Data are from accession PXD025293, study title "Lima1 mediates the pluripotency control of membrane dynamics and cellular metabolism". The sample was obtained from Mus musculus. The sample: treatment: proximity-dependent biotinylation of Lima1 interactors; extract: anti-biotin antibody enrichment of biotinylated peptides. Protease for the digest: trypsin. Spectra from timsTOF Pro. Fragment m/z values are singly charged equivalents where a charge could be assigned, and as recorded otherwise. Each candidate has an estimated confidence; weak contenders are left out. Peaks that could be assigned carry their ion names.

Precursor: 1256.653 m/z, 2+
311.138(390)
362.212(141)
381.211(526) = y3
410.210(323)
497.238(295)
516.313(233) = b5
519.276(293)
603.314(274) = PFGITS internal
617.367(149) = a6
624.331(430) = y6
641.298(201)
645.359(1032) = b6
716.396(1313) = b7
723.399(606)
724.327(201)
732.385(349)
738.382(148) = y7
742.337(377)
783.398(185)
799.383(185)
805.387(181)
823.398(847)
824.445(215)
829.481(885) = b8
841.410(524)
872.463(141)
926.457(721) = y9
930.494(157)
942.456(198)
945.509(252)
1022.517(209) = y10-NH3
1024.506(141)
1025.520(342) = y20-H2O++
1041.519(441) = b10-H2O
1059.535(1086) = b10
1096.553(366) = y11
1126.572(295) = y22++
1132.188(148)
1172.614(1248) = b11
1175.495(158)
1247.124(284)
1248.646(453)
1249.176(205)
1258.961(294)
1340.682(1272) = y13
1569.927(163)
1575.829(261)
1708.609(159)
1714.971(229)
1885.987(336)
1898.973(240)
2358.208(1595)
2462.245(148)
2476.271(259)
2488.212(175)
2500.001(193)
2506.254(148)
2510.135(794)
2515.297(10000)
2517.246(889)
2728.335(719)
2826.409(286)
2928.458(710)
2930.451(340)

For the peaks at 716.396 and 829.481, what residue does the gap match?
Peak-to-peak difference 113.085; matches leucine or isoleucine (L/I), residue mass 113.084.

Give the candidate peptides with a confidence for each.
FLLAAEAIDDIPFGITSNSGVFSK (confidence 99%)

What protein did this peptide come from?
Protein disulfide-isomerase (P4hb, P09103), residues 174 to 197.

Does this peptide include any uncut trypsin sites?
Missed sites: 0.

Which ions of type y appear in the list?
y3, y6, y7, y9, y11, y13 and y22.

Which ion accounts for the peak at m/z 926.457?
Peak at m/z 926.457, assigned y9: the last 9 residues (TSNSGVFSK), charge 1+.